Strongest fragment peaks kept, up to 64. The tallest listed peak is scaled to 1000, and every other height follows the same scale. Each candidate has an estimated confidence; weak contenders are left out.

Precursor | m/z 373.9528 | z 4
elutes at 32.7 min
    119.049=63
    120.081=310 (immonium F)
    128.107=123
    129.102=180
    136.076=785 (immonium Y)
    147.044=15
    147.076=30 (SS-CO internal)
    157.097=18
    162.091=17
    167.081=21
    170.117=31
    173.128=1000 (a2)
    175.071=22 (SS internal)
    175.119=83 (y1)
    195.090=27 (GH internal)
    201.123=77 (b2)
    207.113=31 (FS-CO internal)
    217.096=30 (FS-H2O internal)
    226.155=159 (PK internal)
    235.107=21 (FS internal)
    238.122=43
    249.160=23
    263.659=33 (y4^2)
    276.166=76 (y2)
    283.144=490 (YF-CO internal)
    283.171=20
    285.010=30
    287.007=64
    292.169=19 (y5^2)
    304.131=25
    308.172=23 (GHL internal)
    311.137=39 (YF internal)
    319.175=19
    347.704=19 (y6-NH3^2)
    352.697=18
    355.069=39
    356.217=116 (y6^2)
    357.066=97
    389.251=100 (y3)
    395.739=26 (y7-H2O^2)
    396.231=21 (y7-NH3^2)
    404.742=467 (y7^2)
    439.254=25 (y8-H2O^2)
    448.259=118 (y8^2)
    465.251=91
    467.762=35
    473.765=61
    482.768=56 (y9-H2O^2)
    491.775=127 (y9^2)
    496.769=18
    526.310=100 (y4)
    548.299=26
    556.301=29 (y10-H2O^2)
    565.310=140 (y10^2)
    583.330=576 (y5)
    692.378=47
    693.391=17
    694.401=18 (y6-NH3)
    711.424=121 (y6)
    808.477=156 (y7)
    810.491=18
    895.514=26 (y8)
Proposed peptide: SIYFSSPKGHLTR
Est. probability: 0.99
Modifications: none
Precursor error: -0.9 ppm
Explained intensity: 83%
Source protein: DNA-3-methyladenine glycosylase (MPG, P29372)
Protein's organism: Homo sapiens
Residues the ladder does not order: S1-I2

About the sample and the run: The sample originates from Homo sapiens. The digesting enzyme was trypsin. The data were collected using HCD fragmentation.